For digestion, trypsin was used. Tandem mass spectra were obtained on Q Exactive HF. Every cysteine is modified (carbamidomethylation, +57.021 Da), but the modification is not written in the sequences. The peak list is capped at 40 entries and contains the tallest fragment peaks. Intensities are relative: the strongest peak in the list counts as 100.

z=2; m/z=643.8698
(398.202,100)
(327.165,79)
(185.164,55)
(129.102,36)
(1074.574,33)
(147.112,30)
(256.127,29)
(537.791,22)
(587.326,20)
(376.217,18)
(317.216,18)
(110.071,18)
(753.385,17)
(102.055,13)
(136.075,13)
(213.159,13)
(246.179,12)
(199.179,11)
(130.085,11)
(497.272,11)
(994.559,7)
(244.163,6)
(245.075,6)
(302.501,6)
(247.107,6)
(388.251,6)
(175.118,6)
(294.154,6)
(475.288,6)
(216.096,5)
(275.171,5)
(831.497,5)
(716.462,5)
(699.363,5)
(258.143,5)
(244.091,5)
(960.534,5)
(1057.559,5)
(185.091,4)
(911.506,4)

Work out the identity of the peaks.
[(102.055, "E immonium"), (129.102, "y1-H2O"), (130.085, "y1-NH3"), (147.112, "y1"), (185.164, "a2"), (213.159, "b2"), (258.143, "y2-NH3"), (275.171, "y2"), (376.217, "y3"), (475.288, "y4"), (537.791, "y9++"), (587.326, "y10++"), (699.363, "b6"), (716.462, "y6"), (831.497, "y7"), (911.506, "b8"), (960.534, "y8"), (994.559, "b9-H2O"), (1074.574, "y9")]

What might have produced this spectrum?
LVNEDKLVTQK (prob. 99%)

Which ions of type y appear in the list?
y1, y2, y3, y4, y6, y7, y8, y9 and y10.

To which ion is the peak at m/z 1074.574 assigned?
The ion observed at m/z 1074.574 is y9. It represents the last 9 residues (NEDKLVTQK), charge 1+.

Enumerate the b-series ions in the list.
b2, b6 and b8.

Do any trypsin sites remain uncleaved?
1 missed: after K6.